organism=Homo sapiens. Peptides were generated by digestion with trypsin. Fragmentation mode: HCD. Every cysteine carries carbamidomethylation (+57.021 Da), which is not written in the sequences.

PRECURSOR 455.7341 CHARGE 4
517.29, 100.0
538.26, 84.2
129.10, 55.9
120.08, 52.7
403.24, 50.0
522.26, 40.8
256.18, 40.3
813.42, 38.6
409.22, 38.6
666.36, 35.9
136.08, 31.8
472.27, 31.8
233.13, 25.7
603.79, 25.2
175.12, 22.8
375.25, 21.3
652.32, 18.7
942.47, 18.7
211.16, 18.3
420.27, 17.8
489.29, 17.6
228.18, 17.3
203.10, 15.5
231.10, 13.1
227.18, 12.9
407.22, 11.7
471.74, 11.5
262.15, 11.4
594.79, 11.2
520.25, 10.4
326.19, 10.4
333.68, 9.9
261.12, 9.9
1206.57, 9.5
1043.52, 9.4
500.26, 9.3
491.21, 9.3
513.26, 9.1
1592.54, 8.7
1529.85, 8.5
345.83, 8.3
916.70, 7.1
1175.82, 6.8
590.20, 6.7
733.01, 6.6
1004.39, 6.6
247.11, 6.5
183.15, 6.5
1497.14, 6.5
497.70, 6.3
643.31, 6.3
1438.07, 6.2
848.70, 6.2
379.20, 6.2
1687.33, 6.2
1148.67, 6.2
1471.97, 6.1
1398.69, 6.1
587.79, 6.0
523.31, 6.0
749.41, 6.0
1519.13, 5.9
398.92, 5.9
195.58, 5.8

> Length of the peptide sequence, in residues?
Peptide length = 14 residues.

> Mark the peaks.
175.12 -> y1 +R; 262.15 -> y2 +S; 409.22 -> y3 +F; 538.26 -> y4 +E; 666.36 -> y5 +K; 333.68 -> y5++; 813.42 -> y6 +F; 407.22 -> y6++; 942.47 -> y7 +E; 471.74 -> y7++; 1043.52 -> y8 +T; 522.26 -> y8++; 603.79 -> y9++ +Y; 652.32 -> y10++ +P; 256.18 -> b2 +RV; 403.24 -> b3 +F; 517.29 -> b4 +N; 520.25 -> y4-H2O; 261.12 -> y4-NH3++; 513.26 -> y8-H2O++; 594.79 -> y9-H2O++; 643.31 -> y10-H2O++; 120.08 -> b2-NH3++; 500.26 -> b4-NH3; 228.18 -> a2; 375.25 -> a3; 489.29 -> a4; 203.10 -> internal TE-CO; 231.10 -> internal TE; 491.21 -> internal PYTE; 136.08 -> Imm-Y

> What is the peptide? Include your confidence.
RVFNPYTEFKEFSR
Chance of being right: 99%
Next best: none in contention

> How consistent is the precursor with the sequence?
The mass error is +1.1 ppm, as the calculated m/z is 455.7336.

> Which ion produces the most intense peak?
The peak at m/z 517.29 belongs to b4, i.e. the first 4 residues (RVFN), charge 1+.